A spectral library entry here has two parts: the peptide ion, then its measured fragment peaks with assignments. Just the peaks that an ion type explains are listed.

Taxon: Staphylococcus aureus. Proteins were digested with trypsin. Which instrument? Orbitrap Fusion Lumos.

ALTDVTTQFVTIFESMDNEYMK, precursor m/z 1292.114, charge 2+
147.113 9 y1
157.133 14 a2
185.128 24 b2
278.153 11 y2
286.176 13 b3
316.150 19 internal TDV
383.193 12 b4-H2O
401.203 33 b4
441.217 31 y3
472.275 15 a5
500.270 16 b5
570.261 21 y4
583.308 13 b6-H2O
601.316 13 b6
684.308 42 y5
799.329 36 y6
812.420 10 b8-H2O
930.366 23 y7
959.475 9 b9-H2O
977.483 13 b9
999.382 10 y8-H2O
1017.401 60 y8
1146.446 46 y9
1406.599 46 y11
1489.618 17 y12-H2O
1507.643 100 y12
1606.716 58 y13
1753.787 58 y14
1864.818 15 y15-NH3
Probability correct: 90%

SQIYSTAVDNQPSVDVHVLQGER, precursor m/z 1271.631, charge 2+
175.119 3 y1
216.098 28 b2
329.183 18 b3
361.184 9 y3
489.245 8 y4
492.248 6 b4
602.328 20 y5
668.361 2 y12++
701.397 10 y6
733.353 3 b7-H2O
751.366 4 b7
838.454 18 y7
937.523 34 y8
1052.552 18 y9
1151.616 4 y10
1207.555 3 b11
1238.649 8 y11
1317.692 2 y12-H2O
1318.690 8 y12-NH3
1335.706 100 y12
1446.756 5 y13-NH3
1463.767 7 y13
1560.782 5 y14-NH3
1577.811 28 y14
1675.801 7 y15-NH3
1692.832 30 y15
1791.904 13 y16
1841.882 3 b17
1862.931 12 y17
1963.996 9 y18
Probability correct: 99%